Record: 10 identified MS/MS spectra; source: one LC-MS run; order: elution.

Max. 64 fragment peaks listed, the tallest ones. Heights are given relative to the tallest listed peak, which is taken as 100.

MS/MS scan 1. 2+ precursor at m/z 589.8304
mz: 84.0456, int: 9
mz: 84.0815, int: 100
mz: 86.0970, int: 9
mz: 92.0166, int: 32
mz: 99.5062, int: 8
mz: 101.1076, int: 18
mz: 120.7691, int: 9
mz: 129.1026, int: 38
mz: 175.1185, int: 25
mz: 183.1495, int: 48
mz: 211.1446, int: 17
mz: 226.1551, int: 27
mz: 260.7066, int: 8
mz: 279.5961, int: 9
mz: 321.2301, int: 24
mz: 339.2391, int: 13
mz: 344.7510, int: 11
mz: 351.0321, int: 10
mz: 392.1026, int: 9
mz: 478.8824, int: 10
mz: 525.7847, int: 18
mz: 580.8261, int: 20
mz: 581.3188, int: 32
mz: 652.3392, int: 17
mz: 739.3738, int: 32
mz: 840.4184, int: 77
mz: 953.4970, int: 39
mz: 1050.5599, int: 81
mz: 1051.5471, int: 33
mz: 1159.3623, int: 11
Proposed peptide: KPITSGGVTYR [99%]
Calculated monoisotopic mass: 1177.6455 Da | Error: +0.6 ppm | Observed mass: 1177.646 Da
Annotation: 175.1185 [y1], 652.3392 [y6], 739.3738 [y7], 840.4184 [y8], 953.4970 [y9], 1050.5599 [y10], 525.7847 [y10 2+], 226.1551 [b2], 339.2391 [b3], 321.2301 [b3-H2O], 101.1076 [a1], 580.8261 [p-H2O 2+], 581.3188 [p-NH3 2+], 183.1495 [internal PI-CO], 211.1446 [internal PI], 84.0815 [Imm-K-NH3], 86.0970 [Imm-L/I]

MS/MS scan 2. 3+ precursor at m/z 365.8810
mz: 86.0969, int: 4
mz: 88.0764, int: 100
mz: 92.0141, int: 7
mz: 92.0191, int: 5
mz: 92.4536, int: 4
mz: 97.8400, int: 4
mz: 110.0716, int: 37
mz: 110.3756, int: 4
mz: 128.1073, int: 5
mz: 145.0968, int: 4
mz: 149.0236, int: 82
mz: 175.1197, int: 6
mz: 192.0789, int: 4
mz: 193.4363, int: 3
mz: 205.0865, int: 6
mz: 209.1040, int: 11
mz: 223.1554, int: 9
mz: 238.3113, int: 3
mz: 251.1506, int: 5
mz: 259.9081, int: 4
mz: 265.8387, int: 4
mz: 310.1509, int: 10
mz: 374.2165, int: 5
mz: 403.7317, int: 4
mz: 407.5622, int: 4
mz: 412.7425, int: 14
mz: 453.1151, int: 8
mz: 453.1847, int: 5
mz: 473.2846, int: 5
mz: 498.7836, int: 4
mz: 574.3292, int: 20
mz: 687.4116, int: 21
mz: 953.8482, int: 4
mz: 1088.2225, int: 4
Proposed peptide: VTAHLTVQAR [99%]
Calculated monoisotopic mass: 1094.6196 Da | Error: +1.4 ppm | Observed mass: 1094.621 Da
Annotation: 175.1197 [y1], 374.2165 [y3], 473.2846 [y4], 574.3292 [y5], 687.4116 [y6], 412.7425 [y7 2+], 498.7836 [y9 2+], 403.7317 [y7-H2O 2+], 310.1509 [internal TAH], 86.0969 [Imm-L/I], 110.0716 [Imm-H]

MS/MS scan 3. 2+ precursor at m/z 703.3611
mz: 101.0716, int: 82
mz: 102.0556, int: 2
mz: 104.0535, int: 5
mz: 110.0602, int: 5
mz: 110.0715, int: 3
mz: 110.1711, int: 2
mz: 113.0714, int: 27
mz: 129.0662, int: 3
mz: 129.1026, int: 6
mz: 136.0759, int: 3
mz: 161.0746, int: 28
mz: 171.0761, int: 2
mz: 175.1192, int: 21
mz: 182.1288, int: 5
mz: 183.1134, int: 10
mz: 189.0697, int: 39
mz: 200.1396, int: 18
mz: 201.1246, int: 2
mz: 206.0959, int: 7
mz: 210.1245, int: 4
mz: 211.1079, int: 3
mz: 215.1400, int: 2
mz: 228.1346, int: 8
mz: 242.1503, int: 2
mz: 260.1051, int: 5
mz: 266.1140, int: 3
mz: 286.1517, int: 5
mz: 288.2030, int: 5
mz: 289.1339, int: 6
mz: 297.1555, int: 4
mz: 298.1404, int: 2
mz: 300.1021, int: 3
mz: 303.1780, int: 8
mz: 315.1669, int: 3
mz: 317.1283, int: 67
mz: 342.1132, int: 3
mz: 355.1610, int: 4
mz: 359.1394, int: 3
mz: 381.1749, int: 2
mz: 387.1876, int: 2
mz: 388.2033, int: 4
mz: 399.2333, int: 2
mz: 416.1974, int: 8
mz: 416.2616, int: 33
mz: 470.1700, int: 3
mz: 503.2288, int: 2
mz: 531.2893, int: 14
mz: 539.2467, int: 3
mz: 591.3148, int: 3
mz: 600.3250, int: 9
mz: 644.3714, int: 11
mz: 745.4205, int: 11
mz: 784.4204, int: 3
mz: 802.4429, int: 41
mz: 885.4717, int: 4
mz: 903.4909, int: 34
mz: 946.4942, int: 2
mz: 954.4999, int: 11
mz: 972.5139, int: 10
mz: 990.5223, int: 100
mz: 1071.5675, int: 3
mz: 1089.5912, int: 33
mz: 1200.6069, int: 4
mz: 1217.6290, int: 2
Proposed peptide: GMQVSTGTLDIQR [99%]
Calculated monoisotopic mass: 1404.7031 Da | Error: +3.2 ppm | Observed mass: 1404.708 Da
Annotation: 175.1192 [y1], 303.1780 [y2], 416.2616 [y3], 531.2893 [y4], 644.3714 [y5], 745.4205 [y6], 802.4429 [y7], 903.4909 [y8], 990.5223 [y9], 1089.5912 [y10], 189.0697 [b2], 317.1283 [b3], 416.1974 [b4], 503.2288 [b5], 286.1517 [y2-NH3], 399.2333 [y3-NH3], 885.4717 [y8-H2O], 972.5139 [y9-H2O], 600.3250 [y11-H2O 2+], 300.1021 [b3-NH3], 161.0746 [a2], 289.1339 [a3], 388.2033 [a4], 200.1396 [internal QV-CO], 215.1400 [internal TL], 228.1346 [internal QV], 242.1503 [internal IQ], 260.1051 [internal MQ], 297.1555 [internal QVS-H2O], 315.1669 [internal QVS], 387.1876 [internal GTLD], 101.0716 [Imm-Q], 104.0535 [Imm-M]

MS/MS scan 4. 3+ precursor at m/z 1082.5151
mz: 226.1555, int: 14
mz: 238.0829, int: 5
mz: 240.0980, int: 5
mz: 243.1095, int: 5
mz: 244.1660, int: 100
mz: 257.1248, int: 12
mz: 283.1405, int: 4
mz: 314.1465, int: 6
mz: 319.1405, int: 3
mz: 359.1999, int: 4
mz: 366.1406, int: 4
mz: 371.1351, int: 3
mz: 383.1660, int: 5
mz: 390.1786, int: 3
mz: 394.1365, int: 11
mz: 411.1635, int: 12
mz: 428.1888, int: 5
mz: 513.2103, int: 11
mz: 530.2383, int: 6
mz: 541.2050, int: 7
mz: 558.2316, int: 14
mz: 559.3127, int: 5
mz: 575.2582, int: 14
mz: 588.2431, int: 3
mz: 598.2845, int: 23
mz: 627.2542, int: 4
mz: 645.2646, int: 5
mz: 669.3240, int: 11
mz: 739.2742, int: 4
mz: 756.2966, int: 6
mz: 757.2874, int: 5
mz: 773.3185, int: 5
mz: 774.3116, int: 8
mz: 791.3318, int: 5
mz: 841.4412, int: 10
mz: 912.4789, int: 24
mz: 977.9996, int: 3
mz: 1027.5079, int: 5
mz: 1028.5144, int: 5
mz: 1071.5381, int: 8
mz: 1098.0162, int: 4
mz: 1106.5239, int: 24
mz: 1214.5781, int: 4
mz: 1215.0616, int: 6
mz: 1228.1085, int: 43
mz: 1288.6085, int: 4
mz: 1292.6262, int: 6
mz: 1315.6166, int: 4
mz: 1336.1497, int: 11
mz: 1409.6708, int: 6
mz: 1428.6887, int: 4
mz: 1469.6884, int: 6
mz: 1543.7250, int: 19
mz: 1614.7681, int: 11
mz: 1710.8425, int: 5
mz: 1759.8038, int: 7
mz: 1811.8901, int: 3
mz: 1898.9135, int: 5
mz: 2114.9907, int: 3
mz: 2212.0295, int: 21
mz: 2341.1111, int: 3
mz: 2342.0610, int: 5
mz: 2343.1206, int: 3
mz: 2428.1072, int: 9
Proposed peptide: NAAGNFSEPSESTGAITARDEIDAPNASLDPK [90%]
Calculated monoisotopic mass: 3244.5120 Da | Error: +3.5 ppm | Observed mass: 3244.523 Da
Annotation: 244.1660 [y2], 559.3127 [y5], 841.4412 [y8], 912.4789 [y9], 1027.5079 [y10], 1071.5381 [y21 2+], 1228.1085 [y24 2+], 1292.6262 [y25 2+], 1336.1497 [y26 2+], 1409.6708 [y27 2+], 257.1248 [b3], 314.1465 [b4], 428.1888 [b5], 575.2582 [b6], 791.3318 [b8], 226.1555 [y2-H2O], 2341.1111 [y23-NH3], 240.0980 [b3-NH3], 411.1635 [b5-NH3], 558.2316 [b6-NH3], 645.2646 [b7-NH3], 773.3185 [b8-H2O], 774.3116 [b8-NH3], 243.1095 [internal AGN], 283.1405 [internal APN], 319.1405 [internal GNF], 390.1786 [internal AGNF], 598.2845 [internal PNASLD], 1028.5144 [y10 13C]

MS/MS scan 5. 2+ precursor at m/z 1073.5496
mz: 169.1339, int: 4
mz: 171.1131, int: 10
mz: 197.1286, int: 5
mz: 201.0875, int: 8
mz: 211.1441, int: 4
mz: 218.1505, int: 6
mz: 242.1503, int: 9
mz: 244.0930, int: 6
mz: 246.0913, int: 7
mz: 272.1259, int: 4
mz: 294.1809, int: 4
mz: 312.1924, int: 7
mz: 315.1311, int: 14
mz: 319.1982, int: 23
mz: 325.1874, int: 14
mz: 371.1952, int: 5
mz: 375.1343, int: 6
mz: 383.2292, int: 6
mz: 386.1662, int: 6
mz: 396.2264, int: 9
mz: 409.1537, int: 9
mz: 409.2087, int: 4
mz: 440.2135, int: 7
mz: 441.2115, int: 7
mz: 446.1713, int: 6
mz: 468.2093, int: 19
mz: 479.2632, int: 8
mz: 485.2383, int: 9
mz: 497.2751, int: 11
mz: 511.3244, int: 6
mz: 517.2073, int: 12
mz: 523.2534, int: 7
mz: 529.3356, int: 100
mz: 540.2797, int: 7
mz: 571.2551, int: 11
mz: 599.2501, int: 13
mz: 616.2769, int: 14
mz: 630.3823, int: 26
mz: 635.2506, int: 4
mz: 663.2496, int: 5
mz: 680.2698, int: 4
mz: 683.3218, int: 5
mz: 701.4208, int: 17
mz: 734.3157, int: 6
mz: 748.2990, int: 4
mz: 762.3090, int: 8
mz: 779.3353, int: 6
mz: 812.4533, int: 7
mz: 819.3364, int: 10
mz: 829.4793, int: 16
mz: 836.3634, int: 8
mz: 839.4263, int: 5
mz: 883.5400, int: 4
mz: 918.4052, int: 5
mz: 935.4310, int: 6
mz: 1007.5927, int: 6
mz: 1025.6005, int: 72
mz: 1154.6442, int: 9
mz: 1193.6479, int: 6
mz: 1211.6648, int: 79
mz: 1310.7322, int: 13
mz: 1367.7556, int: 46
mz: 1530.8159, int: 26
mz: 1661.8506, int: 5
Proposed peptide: VAAENMYGVGEPVQATPITAK [99%]
Calculated monoisotopic mass: 2145.0776 Da | Error: +3.3 ppm | Observed mass: 2145.085 Da
Annotation: 218.1505 [y2], 319.1982 [y3], 529.3356 [y5], 630.3823 [y6], 701.4208 [y7], 829.4793 [y8], 1025.6005 [y10], 1154.6442 [y11], 1211.6648 [y12], 1310.7322 [y13], 1367.7556 [y14], 1530.8159 [y15], 1661.8506 [y16], 171.1131 [b2], 242.1503 [b3], 371.1952 [b4], 485.2383 [b5], 616.2769 [b6], 779.3353 [b7], 836.3634 [b8], 935.4310 [b9], 511.3244 [y5-H2O], 812.4533 [y8-NH3], 1007.5927 [y10-H2O], 1193.6479 [y12-H2O], 468.2093 [b5-NH3], 599.2501 [b6-NH3], 762.3090 [b7-NH3], 819.3364 [b8-NH3], 918.4052 [b9-NH3], 169.1339 [internal PV-CO], 197.1286 [internal PV], 201.0875 [internal AE], 211.1441 [internal PI], 244.0930 [internal EN], 246.0913 [internal NM], 272.1259 [internal AAE], 294.1809 [internal TPI-H2O], 312.1924 [internal TPI], 315.1311 [internal AEN], 325.1874 [internal PVQ], 375.1343 [internal ENM], 383.2292 [internal ATPI], 386.1662 [internal AAEN], 396.2264 [internal PVQA], 409.1537 [internal NMY], 446.1713 [internal AENM], 497.2751 [internal PVQAT]

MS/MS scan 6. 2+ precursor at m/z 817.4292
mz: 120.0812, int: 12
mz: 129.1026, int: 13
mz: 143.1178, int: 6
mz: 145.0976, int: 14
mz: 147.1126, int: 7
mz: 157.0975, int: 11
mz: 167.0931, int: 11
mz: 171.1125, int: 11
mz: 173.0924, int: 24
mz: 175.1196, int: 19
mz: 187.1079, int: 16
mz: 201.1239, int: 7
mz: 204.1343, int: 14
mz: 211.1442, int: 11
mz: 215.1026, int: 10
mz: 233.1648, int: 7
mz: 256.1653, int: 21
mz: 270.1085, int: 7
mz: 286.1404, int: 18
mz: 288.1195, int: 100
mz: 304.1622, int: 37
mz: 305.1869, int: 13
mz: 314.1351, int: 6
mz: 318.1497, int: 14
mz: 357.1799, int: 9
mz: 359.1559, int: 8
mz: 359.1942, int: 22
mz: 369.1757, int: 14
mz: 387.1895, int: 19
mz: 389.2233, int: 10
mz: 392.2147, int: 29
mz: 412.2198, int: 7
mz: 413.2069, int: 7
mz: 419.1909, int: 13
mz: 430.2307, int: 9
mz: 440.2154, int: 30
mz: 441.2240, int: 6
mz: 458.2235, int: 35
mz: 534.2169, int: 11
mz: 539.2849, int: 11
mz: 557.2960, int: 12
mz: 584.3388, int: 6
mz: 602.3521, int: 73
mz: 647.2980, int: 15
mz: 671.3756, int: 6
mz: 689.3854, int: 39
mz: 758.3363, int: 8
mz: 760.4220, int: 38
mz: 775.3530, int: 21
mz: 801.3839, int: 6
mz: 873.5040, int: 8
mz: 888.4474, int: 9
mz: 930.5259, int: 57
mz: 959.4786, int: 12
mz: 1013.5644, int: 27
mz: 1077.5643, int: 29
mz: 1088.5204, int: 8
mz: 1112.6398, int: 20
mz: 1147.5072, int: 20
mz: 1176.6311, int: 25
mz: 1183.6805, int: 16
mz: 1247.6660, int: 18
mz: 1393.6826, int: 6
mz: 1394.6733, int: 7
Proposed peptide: TADVAVM(ox)GLASPLSTGK [99%]
Calculated monoisotopic mass: 1632.8393 Da | Error: +2.8 ppm | Observed mass: 1632.844 Da
Annotation: 147.1126 [y1], 204.1343 [y2], 305.1869 [y3], 392.2147 [y4], 602.3521 [y6], 689.3854 [y7], 760.4220 [y8], 873.5040 [y9], 930.5259 [y10], 1077.5643 [y11], 539.2849 [y11 2+], 1176.6311 [y12], 1247.6660 [y13], 173.0924 [b2], 288.1195 [b3], 387.1895 [b4], 458.2235 [b5], 557.2960 [b6], 129.1026 [y1-H2O], 187.1079 [y2-NH3], 584.3388 [y6-H2O], 671.3756 [y7-H2O], 1013.5644 [y11-CH4SO], 1112.6398 [y12-CH4SO], 270.1085 [b3-H2O], 369.1757 [b4-H2O], 440.2154 [b5-H2O], 145.0976 [a2], 359.1942 [a4], 430.2307 [a5], 143.1178 [internal VA-CO], 171.1125 [internal VA], 201.1239 [internal LS], 211.1442 [internal PL], 215.1026 [internal DV], 286.1404 [internal ADV], 318.1497 [internal AVM(ox)], 357.1799 [internal ADVA]

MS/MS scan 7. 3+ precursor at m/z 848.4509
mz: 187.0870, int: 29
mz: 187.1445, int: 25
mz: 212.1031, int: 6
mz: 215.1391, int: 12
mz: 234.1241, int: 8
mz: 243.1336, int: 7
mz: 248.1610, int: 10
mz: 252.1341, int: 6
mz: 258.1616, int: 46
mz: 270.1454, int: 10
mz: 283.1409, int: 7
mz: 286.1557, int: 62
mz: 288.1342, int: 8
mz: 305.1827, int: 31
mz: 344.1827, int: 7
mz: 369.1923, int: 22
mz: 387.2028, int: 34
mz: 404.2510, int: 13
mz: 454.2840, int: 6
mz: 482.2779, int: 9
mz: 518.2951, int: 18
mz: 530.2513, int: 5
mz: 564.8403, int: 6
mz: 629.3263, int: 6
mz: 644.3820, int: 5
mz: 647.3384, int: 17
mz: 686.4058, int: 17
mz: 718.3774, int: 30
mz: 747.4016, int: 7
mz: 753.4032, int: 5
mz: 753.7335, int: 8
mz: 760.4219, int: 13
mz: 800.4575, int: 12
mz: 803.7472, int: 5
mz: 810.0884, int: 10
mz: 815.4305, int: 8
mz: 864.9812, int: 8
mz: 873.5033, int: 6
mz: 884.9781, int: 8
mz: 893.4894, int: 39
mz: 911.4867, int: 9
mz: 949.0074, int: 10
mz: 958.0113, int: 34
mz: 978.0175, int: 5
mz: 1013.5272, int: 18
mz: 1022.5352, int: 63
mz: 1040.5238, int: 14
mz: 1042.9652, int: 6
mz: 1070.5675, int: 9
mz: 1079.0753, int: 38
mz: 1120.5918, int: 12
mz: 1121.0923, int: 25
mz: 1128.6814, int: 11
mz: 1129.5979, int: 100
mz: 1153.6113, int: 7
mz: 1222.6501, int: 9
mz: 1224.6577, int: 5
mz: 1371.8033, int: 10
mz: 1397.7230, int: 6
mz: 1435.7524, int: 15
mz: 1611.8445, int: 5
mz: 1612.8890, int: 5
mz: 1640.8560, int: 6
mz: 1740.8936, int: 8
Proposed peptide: VWTIEEGELDKDRVIIENVGTK [99%]
Calculated monoisotopic mass: 2542.3279 Da | Error: +1.2 ppm | Observed mass: 2542.331 Da
Annotation: 248.1610 [y2], 305.1827 [y3], 404.2510 [y4], 518.2951 [y5], 647.3384 [y6], 760.4219 [y7], 873.5033 [y8], 1128.6814 [y10], 564.8403 [y10 2+], 1371.8033 [y12], 686.4058 [y12 2+], 800.4575 [y14 2+], 864.9812 [y15 2+], 893.4894 [y16 2+], 958.0113 [y17 2+], 1022.5352 [y18 2+], 1079.0753 [y19 2+], 1129.5979 [y20 2+], 753.4032 [y20 3+], 1222.6501 [y21 2+], 815.4305 [y21 3+], 286.1557 [b2], 387.2028 [b3], 629.3263 [b5], 949.0074 [b16 2+], 1013.5272 [b17 2+], 884.9781 [y16-NH3 2+], 1120.5918 [y20-H2O 2+], 1121.0923 [y20-NH3 2+], 369.1923 [b3-H2O], 482.2779 [b4-H2O], 258.1616 [a2], 187.1445 [internal TI-CO], 215.1391 [internal TI], 243.1336 [internal IE], 288.1342 [internal WT], 344.1827 [internal TIE], 753.7335 [y20 3+ 13C]

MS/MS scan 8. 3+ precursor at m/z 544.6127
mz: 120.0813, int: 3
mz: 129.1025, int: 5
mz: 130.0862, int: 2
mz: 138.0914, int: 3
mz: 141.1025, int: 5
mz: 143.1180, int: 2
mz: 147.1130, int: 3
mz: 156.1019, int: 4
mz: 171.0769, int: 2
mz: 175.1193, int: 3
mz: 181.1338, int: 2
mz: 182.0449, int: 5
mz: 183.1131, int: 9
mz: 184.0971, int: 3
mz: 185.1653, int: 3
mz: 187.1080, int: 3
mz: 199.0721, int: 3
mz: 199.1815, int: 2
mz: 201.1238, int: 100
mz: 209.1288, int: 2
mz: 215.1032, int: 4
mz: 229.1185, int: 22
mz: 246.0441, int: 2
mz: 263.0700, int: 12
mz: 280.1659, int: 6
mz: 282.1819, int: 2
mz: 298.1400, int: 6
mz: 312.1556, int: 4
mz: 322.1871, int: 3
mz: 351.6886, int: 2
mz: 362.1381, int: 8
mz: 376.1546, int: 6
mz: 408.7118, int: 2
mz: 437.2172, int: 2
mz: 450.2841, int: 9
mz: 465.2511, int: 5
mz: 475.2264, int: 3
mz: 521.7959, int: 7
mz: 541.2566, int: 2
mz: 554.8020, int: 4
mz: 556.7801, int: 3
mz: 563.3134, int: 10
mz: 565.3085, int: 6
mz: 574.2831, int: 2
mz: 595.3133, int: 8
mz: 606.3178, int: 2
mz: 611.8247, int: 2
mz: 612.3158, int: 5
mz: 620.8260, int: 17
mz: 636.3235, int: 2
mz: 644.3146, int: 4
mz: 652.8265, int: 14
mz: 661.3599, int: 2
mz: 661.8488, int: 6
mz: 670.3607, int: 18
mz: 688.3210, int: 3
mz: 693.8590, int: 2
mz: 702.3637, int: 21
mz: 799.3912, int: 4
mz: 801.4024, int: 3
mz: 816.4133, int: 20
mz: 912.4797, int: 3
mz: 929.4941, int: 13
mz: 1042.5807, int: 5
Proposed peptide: DLVDM(ox)LLNHDRFK [99%]
Calculated monoisotopic mass: 1630.8137 Da | Error: +1.6 ppm | Observed mass: 1630.816 Da
Annotation: 147.1130 [y1], 450.2841 [y3], 565.3085 [y4], 702.3637 [y5], 351.6886 [y5 2+], 408.7118 [y6 2+], 929.4941 [y7], 465.2511 [y7 2+], 1042.5807 [y8], 521.7959 [y8 2+], 595.3133 [y9 2+], 652.8265 [y10 2+], 229.1185 [b2], 816.4133 [b7], 129.1025 [y1-H2O], 130.0862 [y1-NH3], 799.3912 [y6-NH3], 912.4797 [y7-NH3], 563.3134 [y9-CH4SO 2+], 620.8260 [y10-CH4SO 2+], 644.3146 [y10-NH3 2+], 201.1238 [a2], 187.1080 [internal VD-CO], 215.1032 [internal VD], 263.0700 [internal DM(ox)], 362.1381 [internal VDM(ox)], 376.1546 [internal DM(ox)L], 475.2264 [internal LVDM(ox)], 120.0813 [Imm-F]

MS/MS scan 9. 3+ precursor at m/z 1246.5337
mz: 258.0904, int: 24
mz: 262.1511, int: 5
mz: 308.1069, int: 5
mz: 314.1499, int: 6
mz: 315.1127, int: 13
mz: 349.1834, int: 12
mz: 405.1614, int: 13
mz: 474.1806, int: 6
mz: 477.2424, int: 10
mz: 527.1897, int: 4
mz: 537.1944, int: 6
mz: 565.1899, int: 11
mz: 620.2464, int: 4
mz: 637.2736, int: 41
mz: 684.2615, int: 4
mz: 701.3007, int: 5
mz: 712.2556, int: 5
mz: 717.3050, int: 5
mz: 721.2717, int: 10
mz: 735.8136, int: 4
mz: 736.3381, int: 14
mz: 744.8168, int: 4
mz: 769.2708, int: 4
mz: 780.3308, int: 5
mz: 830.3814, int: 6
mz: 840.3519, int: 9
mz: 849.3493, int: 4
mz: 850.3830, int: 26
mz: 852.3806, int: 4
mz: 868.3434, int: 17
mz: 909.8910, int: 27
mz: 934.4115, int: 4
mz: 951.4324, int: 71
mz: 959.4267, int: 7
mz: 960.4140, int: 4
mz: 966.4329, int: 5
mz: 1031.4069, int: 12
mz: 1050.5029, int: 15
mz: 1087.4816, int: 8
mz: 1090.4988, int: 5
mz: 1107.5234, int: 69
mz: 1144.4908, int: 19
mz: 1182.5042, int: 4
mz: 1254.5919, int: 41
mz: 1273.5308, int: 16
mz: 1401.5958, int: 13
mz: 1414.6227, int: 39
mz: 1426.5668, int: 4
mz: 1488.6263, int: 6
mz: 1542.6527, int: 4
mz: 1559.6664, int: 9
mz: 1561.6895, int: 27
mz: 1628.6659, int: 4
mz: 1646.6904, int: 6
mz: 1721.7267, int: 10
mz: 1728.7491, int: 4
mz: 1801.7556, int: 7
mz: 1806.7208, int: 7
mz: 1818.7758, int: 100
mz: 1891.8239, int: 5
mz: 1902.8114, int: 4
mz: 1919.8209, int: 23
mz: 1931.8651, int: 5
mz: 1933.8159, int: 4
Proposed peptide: GPC(cam)PDGHFYLEQSASC(cam)LPC(cam)FC(cam)FGVTNVC(cam)QSSR [99%]
Calculated monoisotopic mass: 3736.5626 Da | Error: +4.5 ppm | Observed mass: 3736.579 Da
Annotation: 262.1511 [y2], 349.1834 [y3], 477.2424 [y4], 637.2736 [y5], 736.3381 [y6], 850.3830 [y7], 951.4324 [y8], 1050.5029 [y9], 1107.5234 [y10], 1254.5919 [y11], 1414.6227 [y12], 1561.6895 [y13], 1721.7267 [y14], 1818.7758 [y15], 909.8910 [y15 2+], 1931.8651 [y16], 966.4329 [y16 2+], 315.1127 [b3], 527.1897 [b5], 721.2717 [b7], 868.3434 [b8], 1031.4069 [b9], 1144.4908 [b10], 1273.5308 [b11], 1401.5958 [b12], 701.3007 [b12 2+], 1488.6263 [b13], 744.8168 [b13 2+], 1559.6664 [b14], 780.3308 [b14 2+], 1646.6904 [b15], 1806.7208 [b16], 1919.8209 [b17], 960.4140 [b17 2+], 620.2464 [y5-NH3], 934.4115 [y8-NH3], 1090.4988 [y10-NH3], 1801.7556 [y15-NH3], 735.8136 [b13-H2O 2+], 840.3519 [a8], 1891.8239 [a17], 258.0904 [internal PC(cam)], 308.1069 [internal C(cam)F], 405.1614 [internal PC(cam)F], 565.1899 [internal PC(cam)FC(cam)], 712.2556 [internal PC(cam)FC(cam)F], 717.3050 [internal PDGHFY]

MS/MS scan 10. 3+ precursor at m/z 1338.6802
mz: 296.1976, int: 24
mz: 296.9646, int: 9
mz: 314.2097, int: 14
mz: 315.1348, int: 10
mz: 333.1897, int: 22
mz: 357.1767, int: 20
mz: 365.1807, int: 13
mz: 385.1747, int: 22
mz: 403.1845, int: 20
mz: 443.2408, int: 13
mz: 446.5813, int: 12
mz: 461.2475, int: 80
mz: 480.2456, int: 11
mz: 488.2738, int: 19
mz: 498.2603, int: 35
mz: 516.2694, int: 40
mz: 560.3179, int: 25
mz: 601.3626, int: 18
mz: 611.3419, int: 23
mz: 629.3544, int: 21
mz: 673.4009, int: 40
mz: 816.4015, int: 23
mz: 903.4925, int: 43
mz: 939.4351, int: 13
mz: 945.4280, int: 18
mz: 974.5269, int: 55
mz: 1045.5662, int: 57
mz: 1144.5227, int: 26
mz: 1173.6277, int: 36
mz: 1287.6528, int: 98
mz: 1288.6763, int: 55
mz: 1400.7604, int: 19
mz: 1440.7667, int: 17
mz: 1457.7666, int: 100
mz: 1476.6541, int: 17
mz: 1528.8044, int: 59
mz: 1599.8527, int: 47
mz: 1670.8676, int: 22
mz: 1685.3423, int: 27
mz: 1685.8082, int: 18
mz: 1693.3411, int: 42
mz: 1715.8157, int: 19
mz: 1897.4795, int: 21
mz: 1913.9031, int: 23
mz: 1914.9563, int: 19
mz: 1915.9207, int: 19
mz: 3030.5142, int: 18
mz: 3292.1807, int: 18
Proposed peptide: LLSDSLPPSTGTFQEAQSQLNEAAAGLNQAATELVQASR [90%]
Calculated monoisotopic mass: 4012.9978 Da | Error: +5.2 ppm | Observed mass: 4013.019 Da
Annotation: 333.1897 [y3], 461.2475 [y4], 560.3179 [y5], 673.4009 [y6], 903.4925 [y8], 974.5269 [y9], 1045.5662 [y10], 1173.6277 [y11], 1287.6528 [y12], 1400.7604 [y13], 1457.7666 [y14], 1528.8044 [y15], 1599.8527 [y16], 1670.8676 [y17], 1693.3411 [y33 2+], 314.2097 [b3], 516.2694 [b5], 629.3544 [b6], 443.2408 [y4-H2O], 1440.7667 [y14-NH3], 296.1976 [b3-H2O], 498.2603 [b5-H2O], 611.3419 [b6-H2O], 488.2738 [a5], 357.1767 [internal LNE], 403.1845 [internal LSDS]

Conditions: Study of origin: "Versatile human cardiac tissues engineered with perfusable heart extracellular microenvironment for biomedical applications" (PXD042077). Taxon: Sus scrofa domesticus. Recorded for this sample: material: decellularized heart extracellular matrix hydrogel. Digestion enzyme: trypsin. Instrument: Q Exactive HF (fragmentation by HCD).